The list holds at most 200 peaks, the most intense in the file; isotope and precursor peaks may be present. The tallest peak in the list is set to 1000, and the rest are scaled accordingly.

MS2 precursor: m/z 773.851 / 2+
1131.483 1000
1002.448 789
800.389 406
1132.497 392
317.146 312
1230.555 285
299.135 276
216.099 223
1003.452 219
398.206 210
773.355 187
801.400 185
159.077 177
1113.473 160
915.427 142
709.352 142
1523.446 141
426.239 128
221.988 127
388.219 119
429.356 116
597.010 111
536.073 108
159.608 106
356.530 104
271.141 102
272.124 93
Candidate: TGGTVESDGSTESTGR(+6)
Posterior probability: 99%
Modifications: a heavy SILAC label on R16
Molecular formula: C52[13C]6H97N19O30
Calculated monoisotopic mass: 1545.6850 Da
Explained intensity: 68%
Identified fragments: y11 = 1131.48 | y10 = 1002.45 | y8 = 800.39 | b4 = 317.15 | y12 = 1230.56 | b4-H2O = 299.14 | b3 = 216.10 | y10 isotope = 1003.45 | b5-H2O = 398.21 | b2 = 159.08 | y11-H2O = 1113.47 | y9 = 915.43 | y4 = 426.24

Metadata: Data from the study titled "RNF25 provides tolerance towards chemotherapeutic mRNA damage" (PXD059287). Sample origin: Homo sapiens. Experimental condition: strain: HAP1; material: cells; dose: 5 µM; time: 4 hours; extract: diGly (ubiquitin remnant) peptide enrichment. The enzyme used for digestion was trypsin. The peptide ions were fragmented by HCD; the mass spectrometer was Q Exactive Plus.